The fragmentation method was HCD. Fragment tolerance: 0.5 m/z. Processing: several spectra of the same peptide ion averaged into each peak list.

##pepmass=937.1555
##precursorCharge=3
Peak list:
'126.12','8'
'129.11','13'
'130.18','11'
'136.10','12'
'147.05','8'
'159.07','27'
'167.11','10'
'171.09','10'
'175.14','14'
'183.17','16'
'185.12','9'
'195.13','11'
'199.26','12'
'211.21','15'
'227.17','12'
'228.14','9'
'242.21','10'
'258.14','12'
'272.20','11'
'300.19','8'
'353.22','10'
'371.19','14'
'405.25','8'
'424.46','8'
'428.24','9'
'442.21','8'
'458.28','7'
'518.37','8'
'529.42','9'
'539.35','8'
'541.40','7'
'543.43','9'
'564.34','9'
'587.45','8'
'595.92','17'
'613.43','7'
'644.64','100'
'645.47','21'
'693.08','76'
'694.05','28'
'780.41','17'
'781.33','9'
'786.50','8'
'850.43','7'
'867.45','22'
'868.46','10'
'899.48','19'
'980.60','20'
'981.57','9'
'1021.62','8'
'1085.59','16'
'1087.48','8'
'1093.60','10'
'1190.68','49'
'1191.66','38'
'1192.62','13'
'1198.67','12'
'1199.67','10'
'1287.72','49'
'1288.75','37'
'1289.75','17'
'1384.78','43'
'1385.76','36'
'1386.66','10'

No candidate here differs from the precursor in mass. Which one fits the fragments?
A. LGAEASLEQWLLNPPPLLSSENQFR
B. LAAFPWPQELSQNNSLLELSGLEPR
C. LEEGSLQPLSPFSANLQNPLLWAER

Candidate A.

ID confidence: secure, 99%
Peak assignments:
Imm-W: 159.07
b_2: 171.09
y_1: 175.14
b_3: 242.21
b_4-18: 353.22
b_4: 371.19
b_5: 442.21
b_6: 529.42
b_10^2: 543.43
y_4: 564.34
y_10^2: 595.92
y_11^2: 644.64
y_12^2: 693.08
y_6: 780.41
y_6 13C: 781.33
y_7-17: 850.43
y_7: 867.45
y_7 13C: 868.46
b_9: 899.48
y_8: 980.60
y_8 13C: 981.57
b_10: 1085.59
y_9: 1093.60
y_10: 1190.68
y_10 13C: 1191.66
b_11: 1198.67
b_11 13C: 1199.67
y_11: 1287.72
y_11 13C: 1288.75
y_12: 1384.78
y_12 13C: 1385.76